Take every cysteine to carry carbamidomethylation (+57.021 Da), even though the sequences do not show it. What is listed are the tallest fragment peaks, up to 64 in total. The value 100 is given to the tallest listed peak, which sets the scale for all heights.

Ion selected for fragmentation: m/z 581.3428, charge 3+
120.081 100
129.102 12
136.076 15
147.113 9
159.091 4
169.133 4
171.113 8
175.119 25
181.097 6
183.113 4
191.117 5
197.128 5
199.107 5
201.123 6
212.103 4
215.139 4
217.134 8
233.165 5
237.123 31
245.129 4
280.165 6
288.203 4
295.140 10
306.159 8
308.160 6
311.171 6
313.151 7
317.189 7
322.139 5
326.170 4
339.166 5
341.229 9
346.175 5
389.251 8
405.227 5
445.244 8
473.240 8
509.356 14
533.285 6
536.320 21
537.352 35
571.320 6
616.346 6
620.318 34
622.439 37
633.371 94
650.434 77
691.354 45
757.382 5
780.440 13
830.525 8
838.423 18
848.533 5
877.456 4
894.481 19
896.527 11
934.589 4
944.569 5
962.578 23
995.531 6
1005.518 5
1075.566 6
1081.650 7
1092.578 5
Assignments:
- 175.119: y1 +R
- 288.203: y2 +I
- 389.251: y3 +T
- 536.320: y4 +F
- 633.371: y5 +P
- 317.189: y5++
- 780.440: y6 +F
- 894.481: y7 +N
- 995.531: y8 +T
- 1092.578: y9 +P
- 341.229: b3 +ALR
- 537.352: b5 +PV
- 650.434: b6 +I
- 848.533: b8 +PT
- 962.578: b9 +N
- 616.346: y5-NH3
- 877.456: y7-NH3
- 1075.566: y9-NH3
- 830.525: b8-H2O
- 944.569: b9-H2O
- 509.356: a5
- 622.439: a6
- 934.589: a9
- 169.133: int. PV-CO
- 171.113: int. PT-CO
- 181.097: int. PT-H2O
- 197.128: int. PV
- 199.107: int. PT
- 215.139: int. TI
- 217.134: int. FP-CO
- 245.129: int. FP
- 295.140: int. PTN-H2O
- 313.151: int. PTN
- 346.175: int. PFT
- 120.081: F immonium
Proposed peptide: ALRPVIPTNFPFTIR
Confidence: 0.99
Molecular formula: C83H132N22O19; Error: +1.5 ppm; Explained intensity: 67%; Backbone bonds with an ion: 11 of 14; Taxon: Dicentrarchus labrax; Observed mass: 1741.007 Da; Order taken from the database: A1-R3, P4-V5

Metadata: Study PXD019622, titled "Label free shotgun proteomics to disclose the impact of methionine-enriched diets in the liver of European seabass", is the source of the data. The specimen is from Dicentrarchus labrax. The proteins were cleaved with trypsin. Instrument | Q Exactive.